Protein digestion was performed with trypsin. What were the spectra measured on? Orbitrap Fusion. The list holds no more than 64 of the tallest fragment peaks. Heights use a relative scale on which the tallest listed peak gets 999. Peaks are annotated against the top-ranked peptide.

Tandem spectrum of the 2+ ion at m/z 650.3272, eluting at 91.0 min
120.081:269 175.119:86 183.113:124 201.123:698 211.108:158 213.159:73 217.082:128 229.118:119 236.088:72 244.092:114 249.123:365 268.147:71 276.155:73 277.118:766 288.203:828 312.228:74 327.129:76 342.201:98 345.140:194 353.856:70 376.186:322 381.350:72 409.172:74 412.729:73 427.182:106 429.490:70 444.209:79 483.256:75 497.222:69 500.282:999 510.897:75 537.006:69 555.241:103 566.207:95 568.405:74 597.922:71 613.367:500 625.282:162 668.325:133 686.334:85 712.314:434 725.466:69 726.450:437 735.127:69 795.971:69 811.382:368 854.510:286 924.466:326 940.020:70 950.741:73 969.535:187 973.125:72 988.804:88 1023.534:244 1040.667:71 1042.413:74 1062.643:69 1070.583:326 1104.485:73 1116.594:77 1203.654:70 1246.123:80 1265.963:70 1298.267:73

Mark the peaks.
276.155: y2+ | 625.282: y5+ | 712.314: y6+ | 811.382: y7+ | 924.466: y8+ | 1023.534: y9+ | 277.118: b2+ | 376.186: b3+ | 249.123: a2+ | 312.228: internal VLV | 342.201: internal EVL | 120.081: F immonium

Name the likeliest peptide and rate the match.
FEVLVSSFDEK
Conf.: 0.99

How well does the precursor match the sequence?
The error is +0.3 ppm, given a calculated m/z of 650.3270.

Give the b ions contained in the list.
b2 and b3.

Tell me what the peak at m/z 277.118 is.
That's b2+ at m/z 277.118, in other words the first 2 residues (FE), charge 1+.

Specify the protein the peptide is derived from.
Maf-like protein (CHLRE_05g243451v5, A0A2K3DSC0), residues 34 to 44.